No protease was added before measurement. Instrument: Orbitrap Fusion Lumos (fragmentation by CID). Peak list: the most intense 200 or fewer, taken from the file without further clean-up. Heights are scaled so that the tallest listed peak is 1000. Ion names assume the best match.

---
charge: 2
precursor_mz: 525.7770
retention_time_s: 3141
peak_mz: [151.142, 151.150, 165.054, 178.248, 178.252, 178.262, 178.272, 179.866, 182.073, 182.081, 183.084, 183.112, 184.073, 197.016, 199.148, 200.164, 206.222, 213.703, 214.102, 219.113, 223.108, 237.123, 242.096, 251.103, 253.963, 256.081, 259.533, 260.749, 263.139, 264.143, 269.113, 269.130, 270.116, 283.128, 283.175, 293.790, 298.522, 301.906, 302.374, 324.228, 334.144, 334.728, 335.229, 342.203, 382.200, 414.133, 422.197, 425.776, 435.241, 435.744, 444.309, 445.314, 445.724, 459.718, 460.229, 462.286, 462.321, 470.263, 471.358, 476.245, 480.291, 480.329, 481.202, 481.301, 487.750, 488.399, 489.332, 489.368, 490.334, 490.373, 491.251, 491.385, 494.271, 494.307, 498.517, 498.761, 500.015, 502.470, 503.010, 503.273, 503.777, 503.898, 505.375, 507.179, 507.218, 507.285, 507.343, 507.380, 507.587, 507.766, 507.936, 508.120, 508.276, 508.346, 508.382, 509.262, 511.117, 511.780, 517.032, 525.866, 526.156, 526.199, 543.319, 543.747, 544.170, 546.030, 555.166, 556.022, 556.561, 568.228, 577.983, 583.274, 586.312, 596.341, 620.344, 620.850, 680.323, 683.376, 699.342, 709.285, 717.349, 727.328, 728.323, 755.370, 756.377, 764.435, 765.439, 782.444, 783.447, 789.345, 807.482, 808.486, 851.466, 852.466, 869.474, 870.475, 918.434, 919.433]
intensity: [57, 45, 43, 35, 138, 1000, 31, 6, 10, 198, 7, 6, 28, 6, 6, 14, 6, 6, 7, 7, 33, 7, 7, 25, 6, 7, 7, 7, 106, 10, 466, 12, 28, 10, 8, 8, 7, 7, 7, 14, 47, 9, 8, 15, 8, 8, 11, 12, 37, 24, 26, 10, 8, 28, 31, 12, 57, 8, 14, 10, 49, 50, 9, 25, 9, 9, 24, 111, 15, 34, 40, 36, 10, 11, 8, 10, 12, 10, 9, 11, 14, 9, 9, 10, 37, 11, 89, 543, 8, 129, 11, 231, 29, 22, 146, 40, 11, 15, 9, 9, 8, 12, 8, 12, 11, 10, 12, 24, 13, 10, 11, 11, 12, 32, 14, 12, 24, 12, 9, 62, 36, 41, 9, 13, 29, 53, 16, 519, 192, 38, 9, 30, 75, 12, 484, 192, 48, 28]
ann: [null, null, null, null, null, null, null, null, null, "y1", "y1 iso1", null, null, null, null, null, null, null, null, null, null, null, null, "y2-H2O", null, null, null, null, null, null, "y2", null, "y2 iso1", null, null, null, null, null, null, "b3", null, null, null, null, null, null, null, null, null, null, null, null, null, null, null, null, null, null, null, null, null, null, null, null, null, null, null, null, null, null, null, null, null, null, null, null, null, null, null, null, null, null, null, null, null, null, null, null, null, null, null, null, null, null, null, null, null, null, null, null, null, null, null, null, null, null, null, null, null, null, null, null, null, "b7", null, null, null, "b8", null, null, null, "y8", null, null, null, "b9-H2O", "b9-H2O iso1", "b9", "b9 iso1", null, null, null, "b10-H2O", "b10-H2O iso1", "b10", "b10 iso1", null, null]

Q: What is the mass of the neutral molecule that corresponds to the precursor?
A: It comes to 1049.539 Da, via (m/z − 1.00728) × 2.

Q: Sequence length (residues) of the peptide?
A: Residues: 11.

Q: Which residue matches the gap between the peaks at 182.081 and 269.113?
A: Gap of 87.032 observed, consistent with residue mass 87.032 for serine (S).

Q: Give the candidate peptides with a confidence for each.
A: IPIGGGTSVSY, probability 99%

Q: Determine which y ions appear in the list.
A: y1, y2 and y8.